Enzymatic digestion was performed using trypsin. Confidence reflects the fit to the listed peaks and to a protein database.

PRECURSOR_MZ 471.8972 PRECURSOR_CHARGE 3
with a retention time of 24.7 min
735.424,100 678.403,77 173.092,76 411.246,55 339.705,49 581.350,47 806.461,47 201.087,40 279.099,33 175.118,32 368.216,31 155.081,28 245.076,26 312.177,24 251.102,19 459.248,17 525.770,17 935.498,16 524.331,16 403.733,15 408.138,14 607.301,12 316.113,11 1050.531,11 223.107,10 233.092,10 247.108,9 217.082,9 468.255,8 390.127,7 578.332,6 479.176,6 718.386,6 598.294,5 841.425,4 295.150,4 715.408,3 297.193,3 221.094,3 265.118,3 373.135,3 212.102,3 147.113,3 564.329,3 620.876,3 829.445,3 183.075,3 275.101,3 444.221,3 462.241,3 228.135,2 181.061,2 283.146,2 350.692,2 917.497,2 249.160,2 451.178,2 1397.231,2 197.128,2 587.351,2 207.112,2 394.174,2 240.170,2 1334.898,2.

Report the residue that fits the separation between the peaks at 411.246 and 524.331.
The step is 113.085; leucine or isoleucine (L/I) has residue mass 113.084 and matches it.

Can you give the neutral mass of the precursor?
Take the m/z, subtract 1.00728, multiply what remains by 3, and you get 1412.670 Da.

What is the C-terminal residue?
Arginine, written R.

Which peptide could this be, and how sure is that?
AEYDEAGPGIVHR (confident, 99%)

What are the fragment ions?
[(175.118, "y1"), (312.177, "y2"), (411.246, "y3"), (524.331, "y4"), (581.350, "y5"), (678.403, "y6"), (339.705, "y6^2+"), (735.424, "y7"), (368.216, "y7^2+"), (806.461, "y8"), (403.733, "y8^2+"), (935.498, "y9"), (468.255, "y9^2+"), (1050.531, "y10"), (525.770, "y10^2+"), (607.301, "y11^2+"), (201.087, "b2"), (479.176, "b4"), (295.150, "y2-NH3"), (564.329, "y5-NH3"), (917.497, "y9-H2O"), (459.248, "y9-H2O^2+"), (598.294, "y11-H2O^2+"), (183.075, "b2-H2O"), (173.092, "a2"), (155.081, "int. GP"), (212.102, "int. GPG"), (217.082, "int. DE-CO"), (245.076, "int. DE"), (251.102, "int. YD-CO"), (279.099, "int. YD"), (316.113, "int. DEA"), (373.135, "int. DEAG"), (390.127, "int. EYD-H2O"), (408.138, "int. EYD")]

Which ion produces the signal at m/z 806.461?
Identity of m/z 806.461: y8 - the last 8 residues (AGPGIVHR), charge 1+.